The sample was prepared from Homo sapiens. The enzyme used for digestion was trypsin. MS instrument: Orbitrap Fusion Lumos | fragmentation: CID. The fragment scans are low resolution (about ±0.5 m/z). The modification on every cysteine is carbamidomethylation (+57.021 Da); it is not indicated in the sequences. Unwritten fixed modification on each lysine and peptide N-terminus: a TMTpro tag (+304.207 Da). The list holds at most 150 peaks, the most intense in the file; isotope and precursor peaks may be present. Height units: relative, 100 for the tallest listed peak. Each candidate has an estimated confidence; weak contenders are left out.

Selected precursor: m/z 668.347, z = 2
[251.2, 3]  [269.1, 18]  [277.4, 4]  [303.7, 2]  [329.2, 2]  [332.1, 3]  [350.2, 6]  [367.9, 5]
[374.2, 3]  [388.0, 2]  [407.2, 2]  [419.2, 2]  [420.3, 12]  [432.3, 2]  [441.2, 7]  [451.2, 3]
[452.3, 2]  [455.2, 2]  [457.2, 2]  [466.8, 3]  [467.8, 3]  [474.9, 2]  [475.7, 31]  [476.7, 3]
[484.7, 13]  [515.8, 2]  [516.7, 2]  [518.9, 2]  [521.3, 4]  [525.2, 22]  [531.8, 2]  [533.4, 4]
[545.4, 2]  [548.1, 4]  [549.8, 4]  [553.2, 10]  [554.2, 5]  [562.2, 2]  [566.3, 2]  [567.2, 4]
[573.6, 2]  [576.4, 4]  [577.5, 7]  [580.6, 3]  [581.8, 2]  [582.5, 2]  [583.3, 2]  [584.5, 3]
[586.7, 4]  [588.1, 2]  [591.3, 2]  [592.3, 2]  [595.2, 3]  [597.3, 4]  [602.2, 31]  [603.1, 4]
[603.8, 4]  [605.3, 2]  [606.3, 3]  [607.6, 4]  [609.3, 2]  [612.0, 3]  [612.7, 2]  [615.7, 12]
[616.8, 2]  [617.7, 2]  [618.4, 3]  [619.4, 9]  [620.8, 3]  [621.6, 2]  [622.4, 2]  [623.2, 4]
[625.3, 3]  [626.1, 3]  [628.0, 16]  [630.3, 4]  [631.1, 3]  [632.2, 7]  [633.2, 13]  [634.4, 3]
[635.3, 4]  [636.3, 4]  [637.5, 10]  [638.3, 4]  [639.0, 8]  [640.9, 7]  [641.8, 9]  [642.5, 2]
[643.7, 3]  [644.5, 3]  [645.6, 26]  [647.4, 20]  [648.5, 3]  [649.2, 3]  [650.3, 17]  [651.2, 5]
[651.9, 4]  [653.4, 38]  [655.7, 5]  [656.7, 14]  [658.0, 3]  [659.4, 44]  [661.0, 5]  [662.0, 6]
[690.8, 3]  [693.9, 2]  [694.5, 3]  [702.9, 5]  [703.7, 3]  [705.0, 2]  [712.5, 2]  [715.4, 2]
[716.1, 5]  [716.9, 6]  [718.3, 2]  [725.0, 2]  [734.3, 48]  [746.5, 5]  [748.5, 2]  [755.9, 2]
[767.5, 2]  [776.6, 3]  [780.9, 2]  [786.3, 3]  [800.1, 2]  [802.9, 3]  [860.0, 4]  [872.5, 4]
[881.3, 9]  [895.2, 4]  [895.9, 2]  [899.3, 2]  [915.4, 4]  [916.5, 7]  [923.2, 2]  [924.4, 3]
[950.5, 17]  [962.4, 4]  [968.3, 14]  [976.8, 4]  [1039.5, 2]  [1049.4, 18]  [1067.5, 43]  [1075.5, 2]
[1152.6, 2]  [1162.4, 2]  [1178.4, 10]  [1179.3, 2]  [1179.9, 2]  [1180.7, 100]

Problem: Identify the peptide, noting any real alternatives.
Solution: DQADFSVLH (prob. 99%)

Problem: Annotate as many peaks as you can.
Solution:
y2	269.1
b1	420.3
y4	455.2
y5	602.2
y5 isotope	603.1
b3	619.4
precursor-H2O²⁺	659.4
b4	734.3
b5	881.3
y8	916.5
b6-H2O	950.5
b6	968.3
b7-H2O	1049.4
b7	1067.5
b8	1180.7